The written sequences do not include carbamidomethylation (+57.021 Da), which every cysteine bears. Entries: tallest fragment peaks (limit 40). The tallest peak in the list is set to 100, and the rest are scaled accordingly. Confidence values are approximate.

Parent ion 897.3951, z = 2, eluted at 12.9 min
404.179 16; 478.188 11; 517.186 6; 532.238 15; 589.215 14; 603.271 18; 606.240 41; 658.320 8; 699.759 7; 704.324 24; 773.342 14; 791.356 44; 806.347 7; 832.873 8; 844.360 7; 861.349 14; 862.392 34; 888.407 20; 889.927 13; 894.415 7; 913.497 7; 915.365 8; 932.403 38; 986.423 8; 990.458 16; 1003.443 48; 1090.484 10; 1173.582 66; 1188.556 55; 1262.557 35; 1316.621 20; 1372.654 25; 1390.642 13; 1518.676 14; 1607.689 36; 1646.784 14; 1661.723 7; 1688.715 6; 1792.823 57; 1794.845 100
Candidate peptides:
- QAMM[Oxidation]QPTGAASTAQQQE (confidence 0.55)
- QAM[Oxidation]MQPTGAASTAQQQE (confidence 0.40)
Measured neutral mass: 1792.776 Da
Peaks accounted for for the leading candidate: 404.179 = y(3), 532.238 = y(4), 603.271 = y(5), 704.324 = y(6), 791.356 = y(7), 862.392 = y(8), 990.458 = y(10), 1188.556 = y(12), 1316.621 = y(13), 478.188 = b(4), 606.240 = b(5), 932.403 = b(9), 1003.443 = b(10), 1090.484 = b(11), 1262.557 = b(13), 1518.676 = b(15), 773.342 = y(7)-18, 589.215 = b(5)-17, 915.365 = b(9)-17, 986.423 = b(10)-17

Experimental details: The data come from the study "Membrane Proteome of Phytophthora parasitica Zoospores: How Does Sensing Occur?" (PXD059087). In terms of species, the sample is from Phytophthora nicotianae. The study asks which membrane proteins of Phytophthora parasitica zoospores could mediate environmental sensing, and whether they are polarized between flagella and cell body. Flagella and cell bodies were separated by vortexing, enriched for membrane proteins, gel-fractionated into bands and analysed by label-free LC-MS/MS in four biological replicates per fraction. Flagella and cell bodies separated, membrane proteins enriched (Mem-PER kit), SDS-PAGE gel bands trypsin-digested, C18 desalted; nanoElute C18 Aurora column, timsTOF Pro, positive DDA-PASEF, PEAKS label-free quantification. Sample details: material: zoospore flagella membrane fraction; time: zoospore stage; medium: V8 liquid medium, then 2% water agar for 7 days, zoospores released in water; extract: membrane-enriched (Mem-PER), SDS-PAGE gel band in-gel tryptic digest. Protein digestion was performed with trypsin. Instrument used: timsTOF Pro.